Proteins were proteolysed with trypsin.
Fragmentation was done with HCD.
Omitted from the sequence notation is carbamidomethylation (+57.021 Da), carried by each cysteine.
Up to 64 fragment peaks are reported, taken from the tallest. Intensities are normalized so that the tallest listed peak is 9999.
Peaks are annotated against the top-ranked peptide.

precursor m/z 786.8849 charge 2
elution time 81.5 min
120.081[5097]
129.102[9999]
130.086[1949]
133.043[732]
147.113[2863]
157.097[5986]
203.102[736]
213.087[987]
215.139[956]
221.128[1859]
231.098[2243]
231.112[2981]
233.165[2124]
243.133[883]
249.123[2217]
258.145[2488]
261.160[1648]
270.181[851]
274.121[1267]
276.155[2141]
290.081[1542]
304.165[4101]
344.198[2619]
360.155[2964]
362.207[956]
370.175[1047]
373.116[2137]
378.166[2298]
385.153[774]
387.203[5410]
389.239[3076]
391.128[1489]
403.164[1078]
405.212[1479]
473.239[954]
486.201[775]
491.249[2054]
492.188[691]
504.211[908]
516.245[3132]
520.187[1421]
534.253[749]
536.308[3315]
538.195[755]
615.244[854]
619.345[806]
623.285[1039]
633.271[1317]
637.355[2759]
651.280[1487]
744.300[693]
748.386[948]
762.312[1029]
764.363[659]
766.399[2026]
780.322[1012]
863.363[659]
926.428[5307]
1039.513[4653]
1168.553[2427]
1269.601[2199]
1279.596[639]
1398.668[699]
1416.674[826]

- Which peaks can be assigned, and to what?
  y1+ +K (147.113) | y2+ +E (276.155) | y3+ +L (389.239) | y4+ +F (536.308) | y5+ +T (637.355) | y6+ +E (766.399) | y7+ +C (926.428) | y8+ +L (1039.513) | y9+ +E (1168.553) | y10+ +T (1269.601) | y11+ +F (1416.674) | b1+ +(carb)-I (157.097) | b2+ +F (304.165) | b3+ +T (405.212) | b4+ +E (534.253) | y1-NH3+ (130.086) | y2-H2O+ (258.145) | y5-H2O+ (619.345) | y6-H2O+ (748.386) | y11-H2O+ (1398.668) | b3-H2O+ (387.203) | b4-H2O+ (516.245) | b10-H2O+ (1279.596) | a1+ (129.102) | internal-TE-CO (203.102) | internal-TE-H2O (213.087) | internal-EL-CO (215.139) | internal-FT-CO (221.128) | internal-TE (231.098) | internal-FT-H2O (231.112) | internal-FL-CO (233.165) | internal-EL (243.133) | internal-FT (249.123) | internal-FL (261.160) | internal-LC (274.121) | internal-CE (290.081) | internal-TFL-H2O (344.198) | internal-FTE-H2O (360.155) | internal-TFL (362.207) | internal-CET-H2O (373.116) | internal-FTE (378.166) | internal-ELC-H2O (385.153) | internal-CET (391.128) | internal-ELC (403.164) | internal-FTEL (491.249) | internal-TELC (504.211) | internal-CETF (538.195) | immonium F (120.081) | immonium C(cam) (133.043)

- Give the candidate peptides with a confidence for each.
  (carb)-IFTELCETFLEK, 99%

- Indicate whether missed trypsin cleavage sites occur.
  No.

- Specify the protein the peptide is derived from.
  Transportin-3 (TNPO3, Q9Y5L0), residues 298 to 309.

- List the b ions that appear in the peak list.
  b1, b2, b3 and b4.

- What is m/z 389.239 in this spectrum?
  Ion: y3+. m/z: 389.239. Corresponds to the last 3 residues (LEK), charge 1+.